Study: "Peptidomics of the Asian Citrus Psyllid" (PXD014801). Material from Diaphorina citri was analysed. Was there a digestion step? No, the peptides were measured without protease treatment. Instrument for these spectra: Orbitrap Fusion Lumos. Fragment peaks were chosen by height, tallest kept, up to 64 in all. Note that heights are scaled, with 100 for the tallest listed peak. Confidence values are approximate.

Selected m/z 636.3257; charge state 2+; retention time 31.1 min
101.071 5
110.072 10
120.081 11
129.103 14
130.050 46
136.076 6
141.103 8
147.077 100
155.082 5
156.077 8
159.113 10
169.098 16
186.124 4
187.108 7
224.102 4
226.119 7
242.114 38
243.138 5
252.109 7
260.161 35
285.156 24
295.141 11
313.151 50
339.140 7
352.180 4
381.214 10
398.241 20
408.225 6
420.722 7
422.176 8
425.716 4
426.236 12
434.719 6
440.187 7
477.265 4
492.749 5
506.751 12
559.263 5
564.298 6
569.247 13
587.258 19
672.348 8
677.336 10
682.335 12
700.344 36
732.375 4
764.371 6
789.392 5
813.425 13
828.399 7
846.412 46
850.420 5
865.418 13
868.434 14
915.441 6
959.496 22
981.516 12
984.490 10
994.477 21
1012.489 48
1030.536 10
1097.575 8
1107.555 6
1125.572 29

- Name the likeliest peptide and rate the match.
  {"SGPAIGGHSTFLQ": "confident"}

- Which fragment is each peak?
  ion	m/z
immonium Q	101.071
immonium H	110.072
immonium F	120.081
y1-NH3	130.050
internal PA-CO	141.103
y1	147.077
internal GP	155.082
internal PA	169.098
b3-H2O	224.102
internal GPA	226.119
b3	242.114
y2-NH3	243.138
internal GGH	252.109
y2	260.161
a4	285.156
b4-H2O	295.141
b4	313.151
internal GGHS	339.140
a5	398.241
b5-H2O	408.225
b5	426.236
b11++	506.751
y11++	564.298
b8	677.336
y6	732.375
b9	764.371
y7	789.392
y8-H2O	828.399
y8	846.412
b10	865.418
y9	959.496
a11	984.490
b11-H2O	994.477
b11	1012.489
y10	1030.536
a12	1097.575
b12-H2O	1107.555
b12	1125.572

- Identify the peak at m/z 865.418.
  The ion b10 accounts for m/z 865.418: the first 10 residues (SGPAIGGHST), charge 1+.

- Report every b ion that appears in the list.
  b3, b4, b5, b8, b9, b10, b11 and b12.

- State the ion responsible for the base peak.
  Peak at m/z 147.077, assigned y1: the last residue (Q), charge 1+.